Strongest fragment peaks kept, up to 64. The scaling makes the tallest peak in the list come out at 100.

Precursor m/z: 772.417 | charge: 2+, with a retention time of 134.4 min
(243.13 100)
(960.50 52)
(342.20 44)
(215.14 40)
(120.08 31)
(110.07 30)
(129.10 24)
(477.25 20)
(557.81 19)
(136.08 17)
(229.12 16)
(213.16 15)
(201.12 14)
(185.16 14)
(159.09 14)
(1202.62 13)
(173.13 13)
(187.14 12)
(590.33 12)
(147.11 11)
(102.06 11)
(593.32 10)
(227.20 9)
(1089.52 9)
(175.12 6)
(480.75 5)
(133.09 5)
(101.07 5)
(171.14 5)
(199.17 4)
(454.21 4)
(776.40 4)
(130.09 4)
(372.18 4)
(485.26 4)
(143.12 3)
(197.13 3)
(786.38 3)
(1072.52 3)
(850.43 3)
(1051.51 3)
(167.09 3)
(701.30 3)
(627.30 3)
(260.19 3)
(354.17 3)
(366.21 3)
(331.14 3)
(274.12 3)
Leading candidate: LEVLEPSWLC[+57.0215]GLK, probability 0.99
Modified residues: carbamidomethylation on C10
Chemical formula: C71H114N16O20S
Calculated monoisotopic mass: 1542.8116 Da
Share of listed intensity explained: 68%
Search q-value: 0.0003
Stretches of unproven order: L1-E2, P6-S7, C10-G11
What each peak is:
(243.13 100) [b2]
(960.50 52) [y8]
(342.20 44) [b3]
(215.14 40) [a2]
(120.08 31) [unassigned]
(110.07 30) [unassigned]
(129.10 24) [y1-H2O]
(477.25 20) [y4]
(557.81 19) [unassigned]
(136.08 17) [unassigned]
(229.12 16) [int. EV]
(213.16 15) [int. VL]
(201.12 14) [int. EV-CO]
(185.16 14) [int. VL-CO]
(159.09 14) [immonium W]
(1202.62 13) [y10]
(173.13 13) [unassigned]
(187.14 12) [unassigned]
(590.33 12) [y5]
(147.11 11) [y1]
(102.06 11) [immonium E]
(593.32 10) [unassigned]
(227.20 9) [unassigned]
(1089.52 9) [y9]
(175.12 6) [unassigned]
(480.75 5) [y8^2]
(133.09 5) [unassigned]
(101.07 5) [unassigned]
(171.14 5) [unassigned]
(199.17 4) [unassigned]
(454.21 4) [unassigned]
(776.40 4) [y6]
(130.09 4) [y1-NH3]
(372.18 4) [unassigned]
(485.26 4) [unassigned]
(143.12 3) [unassigned]
(197.13 3) [unassigned]
(786.38 3) [unassigned]
(1072.52 3) [y9-NH3]
(850.43 3) [unassigned]
(1051.51 3) [unassigned]
(167.09 3) [unassigned]
(701.30 3) [int. PSWLC[+57.0215]G]
(627.30 3) [unassigned]
(260.19 3) [y2]
(354.17 3) [unassigned]
(366.21 3) [unassigned]
(331.14 3) [int. LC[+57.0215]G]
(274.12 3) [int. LC[+57.0215]]

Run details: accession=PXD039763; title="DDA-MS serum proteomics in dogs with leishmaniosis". The sample was prepared from Canis lupus familiaris. Protein digestion was performed with trypsin. What were the spectra measured on? Q Exactive.